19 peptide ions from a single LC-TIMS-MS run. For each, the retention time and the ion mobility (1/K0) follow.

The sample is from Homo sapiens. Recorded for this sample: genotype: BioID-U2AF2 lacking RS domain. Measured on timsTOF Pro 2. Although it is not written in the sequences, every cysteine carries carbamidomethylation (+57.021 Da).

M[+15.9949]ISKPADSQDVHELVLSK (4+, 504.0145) RT 48.4 min; 1/K0 = 0.897
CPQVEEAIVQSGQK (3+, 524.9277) RT 49.0 min; 1/K0 = 0.858
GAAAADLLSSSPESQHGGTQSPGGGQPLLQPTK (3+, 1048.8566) RT 63.5 min; 1/K0 = 1.079
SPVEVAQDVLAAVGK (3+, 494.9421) RT 88.9 min; 1/K0 = 0.836
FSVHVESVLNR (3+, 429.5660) RT 58.7 min; 1/K0 = 0.756
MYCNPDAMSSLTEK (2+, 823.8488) RT 56.4 min; 1/K0 = 1.075
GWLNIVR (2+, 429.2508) RT 67.2 min; 1/K0 = 0.818
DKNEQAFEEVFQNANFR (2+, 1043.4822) RT 76.9 min; 1/K0 = 1.189
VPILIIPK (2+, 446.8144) RT 71.2 min; 1/K0 = 0.834
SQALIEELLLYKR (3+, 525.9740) RT 81.4 min; 1/K0 = 0.830
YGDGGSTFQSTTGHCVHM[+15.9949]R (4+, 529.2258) RT 29.6 min; 1/K0 = 0.853
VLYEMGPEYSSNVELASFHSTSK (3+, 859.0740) RT 72.2 min; 1/K0 = 1.051
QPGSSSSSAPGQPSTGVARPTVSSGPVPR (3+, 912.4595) RT 45.8 min; 1/K0 = 0.998
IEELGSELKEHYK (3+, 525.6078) RT 43.8 min; 1/K0 = 0.839
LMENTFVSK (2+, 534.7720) RT 48.6 min; 1/K0 = 0.891
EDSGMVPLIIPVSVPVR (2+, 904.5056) RT 97.0 min; 1/K0 = 1.113
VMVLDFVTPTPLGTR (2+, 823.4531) RT 91.3 min; 1/K0 = 1.065
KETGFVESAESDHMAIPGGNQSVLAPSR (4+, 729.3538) RT 63.6 min; 1/K0 = 1.020
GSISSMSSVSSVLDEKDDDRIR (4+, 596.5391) RT 61.7 min; 1/K0 = 0.906